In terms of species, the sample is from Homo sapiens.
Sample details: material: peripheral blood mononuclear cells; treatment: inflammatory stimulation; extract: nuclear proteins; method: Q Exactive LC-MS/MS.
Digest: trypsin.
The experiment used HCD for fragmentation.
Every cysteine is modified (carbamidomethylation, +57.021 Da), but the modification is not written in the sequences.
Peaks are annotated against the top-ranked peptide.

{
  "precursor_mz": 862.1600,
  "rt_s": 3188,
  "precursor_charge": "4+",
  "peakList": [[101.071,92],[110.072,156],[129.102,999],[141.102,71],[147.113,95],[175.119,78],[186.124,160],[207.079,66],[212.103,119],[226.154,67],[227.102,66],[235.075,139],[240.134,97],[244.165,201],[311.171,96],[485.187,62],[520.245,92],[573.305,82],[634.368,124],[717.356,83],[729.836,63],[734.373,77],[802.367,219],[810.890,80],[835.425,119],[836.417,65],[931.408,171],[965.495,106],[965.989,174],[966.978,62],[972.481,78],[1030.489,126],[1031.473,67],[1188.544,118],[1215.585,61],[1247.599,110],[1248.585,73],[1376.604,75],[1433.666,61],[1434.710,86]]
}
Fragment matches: 147.113: y1 +K; 244.165: y2 +P; 573.305: y5 +QSN; 802.367: y8 +GGD; 931.408: y9 +E; 1030.489: y10 +V; 1188.544: y12 +GT; 1376.604: y14 +GM; 186.124: b2 +GK; 1215.585: b13; 129.102: y1-H2O; 226.154: y2-H2O; 1248.585: b25-H2O(2+); 485.187: EPEE internal; 101.071: Q immonium
Likeliest peptide: GKGSLGSQGAKDEPEEELQKGMGTVEGGDQSNPK as its M+1 isotope (0.90)
Molecular formula: C140H230N42O57S
Monoisotopic mass: 3443.6111 Da
Explained intensity: 53%
Backbone bonds with an ion: 10 of 33
From protein: Treacle protein (TCOF1, Q13428)
Protein positions: 1404-1437
Protein's organism: Homo sapiens
Measured neutral mass: 3444.611 Da (M+1 peak)
Order taken from the database: G1-K2, G3-E13, P14-K20, G21-M22, G23-T24, G27-D29, Q30-N32